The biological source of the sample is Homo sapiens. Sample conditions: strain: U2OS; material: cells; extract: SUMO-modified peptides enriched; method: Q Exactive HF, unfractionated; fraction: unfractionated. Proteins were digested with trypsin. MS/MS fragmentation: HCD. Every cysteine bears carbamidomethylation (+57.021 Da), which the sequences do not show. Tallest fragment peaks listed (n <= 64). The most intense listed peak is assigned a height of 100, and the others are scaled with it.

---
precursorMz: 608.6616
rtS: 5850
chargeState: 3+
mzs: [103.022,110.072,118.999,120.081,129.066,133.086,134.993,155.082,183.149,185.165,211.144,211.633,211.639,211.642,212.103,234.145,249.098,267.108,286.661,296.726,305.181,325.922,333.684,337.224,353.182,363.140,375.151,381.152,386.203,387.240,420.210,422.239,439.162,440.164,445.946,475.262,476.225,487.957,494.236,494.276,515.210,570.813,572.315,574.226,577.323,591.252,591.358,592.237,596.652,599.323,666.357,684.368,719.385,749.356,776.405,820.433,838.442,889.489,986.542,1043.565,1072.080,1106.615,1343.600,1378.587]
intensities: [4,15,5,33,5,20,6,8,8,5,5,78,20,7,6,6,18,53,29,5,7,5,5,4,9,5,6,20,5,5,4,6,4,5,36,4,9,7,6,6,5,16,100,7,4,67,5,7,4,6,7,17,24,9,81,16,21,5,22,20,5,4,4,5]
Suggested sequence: QLGAASVGPGPLGFPATQR, 99%
Modifications: none
Elemental formula: C81H130N24O24
Mass error: -3.3 ppm
Matched intensity: 47%
Bond coverage: 9 of 18
Organism: Homo sapiens
Identified fragments:
- imm F, 120.08
- int. GA, 129.07
- int. GP, 155.08
- int. PL-CO, 183.15
- int. PL, 211.14
- int. GPG, 212.10
- y5^2, 286.66
- b4-NH3, 353.18
- int. PGPLG, 422.24
- y4, 475.26
- y11^2, 570.81
- y5, 572.32
- y12^2, 599.32
- b8-H2O, 666.36
- b8, 684.37
- y6, 719.39
- y7, 776.41
- b10-H2O, 820.43
- b10, 838.44
- y8, 889.49
- y9, 986.54
- y10, 1043.57